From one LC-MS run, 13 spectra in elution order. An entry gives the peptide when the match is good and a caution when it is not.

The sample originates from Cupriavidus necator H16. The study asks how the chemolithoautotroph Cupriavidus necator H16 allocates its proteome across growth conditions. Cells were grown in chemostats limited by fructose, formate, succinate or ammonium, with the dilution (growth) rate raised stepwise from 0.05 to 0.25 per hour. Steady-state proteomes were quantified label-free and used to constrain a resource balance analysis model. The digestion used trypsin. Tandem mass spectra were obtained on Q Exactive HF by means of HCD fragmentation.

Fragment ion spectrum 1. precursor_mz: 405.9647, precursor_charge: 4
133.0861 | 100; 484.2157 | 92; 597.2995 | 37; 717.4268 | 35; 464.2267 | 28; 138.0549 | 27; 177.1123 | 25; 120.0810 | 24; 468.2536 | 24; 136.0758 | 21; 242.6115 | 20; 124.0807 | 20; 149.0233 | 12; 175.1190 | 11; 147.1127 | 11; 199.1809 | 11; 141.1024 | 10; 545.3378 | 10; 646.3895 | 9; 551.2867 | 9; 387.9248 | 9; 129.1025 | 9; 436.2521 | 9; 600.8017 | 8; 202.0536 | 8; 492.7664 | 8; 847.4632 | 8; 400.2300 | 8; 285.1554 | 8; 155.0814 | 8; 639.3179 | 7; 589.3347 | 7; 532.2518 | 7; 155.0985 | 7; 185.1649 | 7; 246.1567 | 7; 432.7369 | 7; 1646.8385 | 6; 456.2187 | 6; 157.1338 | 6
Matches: {"ETDRIAAM[+15.9949]ATELRK": "fairly high, 90%"}
PTMs: oxidation on M8
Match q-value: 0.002
Protein match: 3-phosphoshikimate 1-carboxyvinyltransferase (aroA, Q0KDH9)
Residues: 348-361
Protein's organism: Cupriavidus necator
Observed mass: 1619.830 Da
Order not shown by the fragments: E1-A6, E11-R13
Matched peaks: y1-H2O = 129.1025, y1 = 147.1127, b4-H2O²⁺ = 242.6115, y7²⁺ = 432.7369, y8-CH4SO²⁺ = 436.2521, y8²⁺ = 468.2536, b4-H2O = 484.2157, y4 = 545.3378, b5-H2O = 597.2995, y5 = 646.3895, y6 = 717.4268

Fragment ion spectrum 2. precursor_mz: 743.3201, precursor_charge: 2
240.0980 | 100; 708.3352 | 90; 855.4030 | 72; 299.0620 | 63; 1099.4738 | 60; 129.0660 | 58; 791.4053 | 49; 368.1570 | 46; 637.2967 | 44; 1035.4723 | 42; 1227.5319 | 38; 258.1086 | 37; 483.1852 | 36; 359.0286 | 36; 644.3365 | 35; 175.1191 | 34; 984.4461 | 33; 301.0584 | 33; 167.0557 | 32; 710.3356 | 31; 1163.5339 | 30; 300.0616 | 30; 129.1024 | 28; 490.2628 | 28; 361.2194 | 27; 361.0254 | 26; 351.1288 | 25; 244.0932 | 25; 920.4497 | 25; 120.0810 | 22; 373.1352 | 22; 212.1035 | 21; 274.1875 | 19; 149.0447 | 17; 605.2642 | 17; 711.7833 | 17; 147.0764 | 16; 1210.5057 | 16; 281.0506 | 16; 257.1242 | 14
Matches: none found
Observed mass: 1484.626 Da

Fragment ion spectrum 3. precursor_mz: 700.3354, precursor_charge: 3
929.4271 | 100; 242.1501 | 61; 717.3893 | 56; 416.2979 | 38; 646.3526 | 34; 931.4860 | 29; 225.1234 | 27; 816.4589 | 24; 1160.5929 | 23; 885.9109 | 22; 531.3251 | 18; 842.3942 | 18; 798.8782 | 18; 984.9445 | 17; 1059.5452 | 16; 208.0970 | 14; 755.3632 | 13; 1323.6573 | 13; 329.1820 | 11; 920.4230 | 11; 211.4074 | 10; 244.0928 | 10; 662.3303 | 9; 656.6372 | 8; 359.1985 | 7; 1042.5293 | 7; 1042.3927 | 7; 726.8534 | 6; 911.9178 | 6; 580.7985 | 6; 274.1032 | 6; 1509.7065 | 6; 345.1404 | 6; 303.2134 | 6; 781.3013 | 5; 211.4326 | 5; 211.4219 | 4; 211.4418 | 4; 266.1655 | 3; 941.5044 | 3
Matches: not identified
Observed mass: 2097.984 Da

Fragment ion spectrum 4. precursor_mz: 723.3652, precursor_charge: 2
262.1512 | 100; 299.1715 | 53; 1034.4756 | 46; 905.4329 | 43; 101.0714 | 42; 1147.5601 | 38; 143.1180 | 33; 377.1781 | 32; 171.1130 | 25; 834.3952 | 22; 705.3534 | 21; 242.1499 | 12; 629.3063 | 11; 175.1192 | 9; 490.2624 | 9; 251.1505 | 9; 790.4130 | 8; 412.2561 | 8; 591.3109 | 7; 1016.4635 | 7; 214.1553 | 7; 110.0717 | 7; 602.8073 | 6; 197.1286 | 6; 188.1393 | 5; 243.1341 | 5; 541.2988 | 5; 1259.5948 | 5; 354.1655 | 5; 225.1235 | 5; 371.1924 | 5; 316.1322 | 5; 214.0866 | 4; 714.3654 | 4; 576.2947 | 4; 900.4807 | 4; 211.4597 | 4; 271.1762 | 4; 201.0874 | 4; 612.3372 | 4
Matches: {"LGAIADAFLM[+15.9949]HDR": "low, 60%"}
Observed mass: 1444.716 Da
Matched peaks: imm(H) = 110.0717, a2 = 143.1180, b2 = 171.1130, y1 = 175.1192, a3 = 214.1553, b3 = 242.1499, int. AIAD = 371.1924, b6 = 541.2988, b7 = 612.3372, y11-H2O²⁺ = 629.3063, precursor-H2O²⁺ = 714.3654, y6 = 834.3952, y7 = 905.4329

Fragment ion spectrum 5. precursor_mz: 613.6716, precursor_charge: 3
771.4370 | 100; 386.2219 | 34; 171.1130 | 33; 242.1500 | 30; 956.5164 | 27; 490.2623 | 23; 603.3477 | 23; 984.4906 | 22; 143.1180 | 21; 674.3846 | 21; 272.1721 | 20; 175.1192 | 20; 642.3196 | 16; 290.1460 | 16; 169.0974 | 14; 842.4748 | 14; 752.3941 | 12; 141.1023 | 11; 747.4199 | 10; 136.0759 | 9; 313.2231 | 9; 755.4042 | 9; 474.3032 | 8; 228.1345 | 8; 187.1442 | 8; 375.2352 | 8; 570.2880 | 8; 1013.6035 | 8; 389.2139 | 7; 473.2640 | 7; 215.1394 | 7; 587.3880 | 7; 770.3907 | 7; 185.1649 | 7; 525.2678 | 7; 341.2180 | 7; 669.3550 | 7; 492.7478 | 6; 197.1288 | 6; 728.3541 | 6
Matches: unknown
Observed mass: 1837.993 Da

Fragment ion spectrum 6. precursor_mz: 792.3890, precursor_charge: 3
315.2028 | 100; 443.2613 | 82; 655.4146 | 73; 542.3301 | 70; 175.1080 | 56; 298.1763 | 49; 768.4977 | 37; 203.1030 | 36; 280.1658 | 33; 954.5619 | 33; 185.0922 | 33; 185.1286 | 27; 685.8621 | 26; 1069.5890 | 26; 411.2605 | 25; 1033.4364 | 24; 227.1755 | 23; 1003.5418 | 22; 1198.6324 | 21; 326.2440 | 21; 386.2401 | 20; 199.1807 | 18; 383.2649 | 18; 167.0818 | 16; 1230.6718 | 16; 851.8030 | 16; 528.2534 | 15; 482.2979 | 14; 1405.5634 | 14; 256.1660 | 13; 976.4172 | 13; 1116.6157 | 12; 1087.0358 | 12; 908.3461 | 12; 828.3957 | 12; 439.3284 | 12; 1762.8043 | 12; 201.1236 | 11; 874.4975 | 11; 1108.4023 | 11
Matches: unidentified
Observed mass: 2374.145 Da

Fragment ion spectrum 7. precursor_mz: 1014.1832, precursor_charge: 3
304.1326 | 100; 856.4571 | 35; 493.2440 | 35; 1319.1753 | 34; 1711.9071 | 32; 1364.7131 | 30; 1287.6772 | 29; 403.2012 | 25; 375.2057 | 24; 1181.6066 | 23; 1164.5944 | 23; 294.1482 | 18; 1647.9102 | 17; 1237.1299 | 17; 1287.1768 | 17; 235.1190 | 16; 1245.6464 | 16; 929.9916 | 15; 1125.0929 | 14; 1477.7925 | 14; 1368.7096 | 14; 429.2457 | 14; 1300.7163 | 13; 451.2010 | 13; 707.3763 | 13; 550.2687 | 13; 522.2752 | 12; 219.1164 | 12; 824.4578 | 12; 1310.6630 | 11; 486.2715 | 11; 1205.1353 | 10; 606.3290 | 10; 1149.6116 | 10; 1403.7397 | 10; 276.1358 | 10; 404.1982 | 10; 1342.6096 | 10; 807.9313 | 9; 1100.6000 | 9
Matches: unknown
Observed mass: 3039.528 Da

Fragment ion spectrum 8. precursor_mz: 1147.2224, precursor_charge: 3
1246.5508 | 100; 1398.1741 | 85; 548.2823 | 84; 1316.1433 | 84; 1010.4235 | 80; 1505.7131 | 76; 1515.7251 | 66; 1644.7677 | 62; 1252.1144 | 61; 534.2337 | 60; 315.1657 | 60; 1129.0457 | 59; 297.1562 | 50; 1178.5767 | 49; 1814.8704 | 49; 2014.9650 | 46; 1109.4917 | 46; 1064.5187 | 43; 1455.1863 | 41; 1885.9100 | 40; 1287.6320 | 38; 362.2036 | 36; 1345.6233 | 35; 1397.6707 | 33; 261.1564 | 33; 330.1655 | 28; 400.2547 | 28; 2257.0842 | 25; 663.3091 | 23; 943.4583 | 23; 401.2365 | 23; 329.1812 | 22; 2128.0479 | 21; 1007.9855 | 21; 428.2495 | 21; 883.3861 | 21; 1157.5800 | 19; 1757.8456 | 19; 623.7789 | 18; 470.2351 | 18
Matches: no peptide assigned
Observed mass: 3438.645 Da

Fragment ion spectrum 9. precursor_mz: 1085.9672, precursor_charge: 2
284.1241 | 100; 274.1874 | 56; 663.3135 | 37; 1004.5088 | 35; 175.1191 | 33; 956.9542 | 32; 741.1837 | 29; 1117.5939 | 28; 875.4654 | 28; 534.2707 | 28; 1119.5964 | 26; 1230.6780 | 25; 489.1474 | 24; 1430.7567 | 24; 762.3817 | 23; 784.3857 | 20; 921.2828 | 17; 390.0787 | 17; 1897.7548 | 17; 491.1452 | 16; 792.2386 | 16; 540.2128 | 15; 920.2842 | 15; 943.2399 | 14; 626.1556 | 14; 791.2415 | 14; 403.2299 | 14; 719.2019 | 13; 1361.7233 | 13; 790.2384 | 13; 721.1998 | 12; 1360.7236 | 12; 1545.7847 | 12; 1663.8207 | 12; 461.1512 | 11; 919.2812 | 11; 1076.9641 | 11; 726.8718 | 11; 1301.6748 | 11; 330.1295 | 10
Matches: none found
Observed mass: 2169.920 Da

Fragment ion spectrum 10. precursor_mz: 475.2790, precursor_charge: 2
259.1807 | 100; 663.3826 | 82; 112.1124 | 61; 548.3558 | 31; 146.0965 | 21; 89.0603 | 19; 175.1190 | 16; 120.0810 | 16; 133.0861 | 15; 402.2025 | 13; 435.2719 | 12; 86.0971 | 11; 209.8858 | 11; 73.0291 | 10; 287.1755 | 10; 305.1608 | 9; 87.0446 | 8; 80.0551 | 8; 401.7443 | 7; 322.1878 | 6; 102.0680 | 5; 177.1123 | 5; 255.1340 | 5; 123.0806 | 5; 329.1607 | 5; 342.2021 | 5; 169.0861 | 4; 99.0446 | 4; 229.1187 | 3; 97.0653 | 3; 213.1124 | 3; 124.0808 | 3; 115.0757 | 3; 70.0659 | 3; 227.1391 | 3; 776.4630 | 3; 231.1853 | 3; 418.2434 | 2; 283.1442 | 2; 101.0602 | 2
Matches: {"SGEKILFR": "medium, 70%"}
Observed mass: 948.543 Da
Matched peaks: imm(L/I) = 86.0971, imm(F) = 120.0810, y1 = 175.1190, y2-NH3 = 305.1608, y2 = 322.1878, b4 = 402.2025, y3-NH3 = 418.2434, y3 = 435.2719, y4 = 548.3558

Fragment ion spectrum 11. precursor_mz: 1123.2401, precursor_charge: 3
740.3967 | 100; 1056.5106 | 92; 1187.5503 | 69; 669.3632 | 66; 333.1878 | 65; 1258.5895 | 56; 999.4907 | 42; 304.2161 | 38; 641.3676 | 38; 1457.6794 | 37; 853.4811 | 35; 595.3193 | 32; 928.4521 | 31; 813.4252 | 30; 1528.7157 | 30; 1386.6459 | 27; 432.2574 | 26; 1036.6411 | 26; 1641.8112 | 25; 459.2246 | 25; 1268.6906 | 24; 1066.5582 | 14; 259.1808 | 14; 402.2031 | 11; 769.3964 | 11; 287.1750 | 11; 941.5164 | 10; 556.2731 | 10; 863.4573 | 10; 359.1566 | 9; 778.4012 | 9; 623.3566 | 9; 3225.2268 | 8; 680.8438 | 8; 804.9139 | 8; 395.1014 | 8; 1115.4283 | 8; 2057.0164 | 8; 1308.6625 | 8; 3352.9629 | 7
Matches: unassigned
Observed mass: 3366.698 Da

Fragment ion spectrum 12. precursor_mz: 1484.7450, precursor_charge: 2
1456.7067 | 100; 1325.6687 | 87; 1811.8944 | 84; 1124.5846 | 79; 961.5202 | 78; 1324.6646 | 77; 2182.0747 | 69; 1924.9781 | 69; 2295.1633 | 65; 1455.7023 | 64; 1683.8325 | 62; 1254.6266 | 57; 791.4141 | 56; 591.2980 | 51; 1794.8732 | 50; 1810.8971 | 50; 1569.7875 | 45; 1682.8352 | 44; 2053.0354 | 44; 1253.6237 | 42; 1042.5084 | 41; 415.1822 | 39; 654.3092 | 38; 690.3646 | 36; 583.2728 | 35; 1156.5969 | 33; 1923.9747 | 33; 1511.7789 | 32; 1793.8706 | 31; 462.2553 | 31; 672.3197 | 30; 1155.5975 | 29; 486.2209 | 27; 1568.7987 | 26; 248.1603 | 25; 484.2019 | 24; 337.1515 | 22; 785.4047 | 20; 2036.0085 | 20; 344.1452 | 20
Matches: unidentified
Observed mass: 2967.475 Da

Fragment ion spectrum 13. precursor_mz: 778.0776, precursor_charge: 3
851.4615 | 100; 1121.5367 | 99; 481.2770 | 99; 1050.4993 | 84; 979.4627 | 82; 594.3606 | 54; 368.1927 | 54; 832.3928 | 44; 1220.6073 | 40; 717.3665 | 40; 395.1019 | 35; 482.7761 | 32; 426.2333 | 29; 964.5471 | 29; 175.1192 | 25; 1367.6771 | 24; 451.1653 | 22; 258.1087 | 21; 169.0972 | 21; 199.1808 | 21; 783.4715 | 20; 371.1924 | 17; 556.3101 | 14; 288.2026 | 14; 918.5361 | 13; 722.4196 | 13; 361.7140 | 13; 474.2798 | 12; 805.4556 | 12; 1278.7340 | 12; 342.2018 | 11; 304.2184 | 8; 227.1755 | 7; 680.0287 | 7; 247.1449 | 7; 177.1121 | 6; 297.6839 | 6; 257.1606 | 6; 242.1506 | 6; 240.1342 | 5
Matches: unassigned
Observed mass: 2331.211 Da